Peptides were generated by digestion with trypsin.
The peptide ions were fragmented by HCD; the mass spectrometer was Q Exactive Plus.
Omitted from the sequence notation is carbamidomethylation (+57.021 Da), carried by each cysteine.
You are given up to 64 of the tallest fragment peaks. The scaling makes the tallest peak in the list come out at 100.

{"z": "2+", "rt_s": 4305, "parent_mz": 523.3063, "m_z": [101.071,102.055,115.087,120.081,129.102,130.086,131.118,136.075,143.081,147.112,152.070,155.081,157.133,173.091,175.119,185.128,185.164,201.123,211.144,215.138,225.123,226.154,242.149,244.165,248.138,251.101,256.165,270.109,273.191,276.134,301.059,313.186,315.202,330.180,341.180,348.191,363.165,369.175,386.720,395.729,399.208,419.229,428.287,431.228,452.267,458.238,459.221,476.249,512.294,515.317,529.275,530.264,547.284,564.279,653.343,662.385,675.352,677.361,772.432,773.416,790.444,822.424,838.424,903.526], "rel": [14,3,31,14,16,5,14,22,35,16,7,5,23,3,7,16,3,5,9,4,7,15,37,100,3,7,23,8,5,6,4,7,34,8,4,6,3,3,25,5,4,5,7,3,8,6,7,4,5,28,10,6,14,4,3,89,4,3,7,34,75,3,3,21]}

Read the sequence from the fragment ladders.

Precursor m/z = 523.3063, charge = 2+, neutral mass = 1044.598 Da.

Starting from water plus a proton (19.018), the y series reads from the C-terminus:
y1 147.112: +128.094 = K
y2 244.165: +97.053 = P
y3 315.202: +71.037 = A
y4 428.287: +113.085 = L/I
y5 515.317: +87.030 = S
y6 662.385: +147.068 = F
y7 790.444: +128.059 = Q
y8 903.526: +113.082 = L/I
Between the last y ion and the whole peptide (MH+): 142.08 = a gap consistent with A + A

Reading from the N-terminal end, the b series starts at a proton (1.007):
b2 143.081: +142.074 = a gap consistent with A + A
b3 256.165: +113.084 = L/I

From these steps alone: {142.074}LQFSLAPK. I and L are not distinguished.

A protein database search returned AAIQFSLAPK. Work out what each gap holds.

The gap of 142.074 is AA, calculated 142.074.
Its calculated mass is 1044.597 Da, and the precursor gives 1044.598.

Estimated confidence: 0.99
Annotation: 244.165 y2, 662.385 y6, 790.444 y7, 242.149 int. IQ, 143.081 b2, 773.416 y7-NH3, 315.202 y3, 115.087 a2, 515.317 y5, 386.720 y7-H2O 2+, 256.165 b3, 157.133 int. AI-CO, 903.526 y8, 129.102 y1-H2O, 147.112 y1, 185.128 int. AI, 226.154 y2-H2O, 101.071 immonium Q, 120.081 immonium F, 452.267 y8 2+, 330.180 int. FSL-H2O, 428.287 y4, 772.432 y7-H2O, 313.186 int. AIQ, 276.134 int. QF, 348.191 int. FSL, 130.086 y1-NH3, 419.229 int. FSLA, 201.123 int. SL, 395.729 y7 2+, 476.249 int. IQFS, 248.138 int. QF-CO, 363.165 int. QFS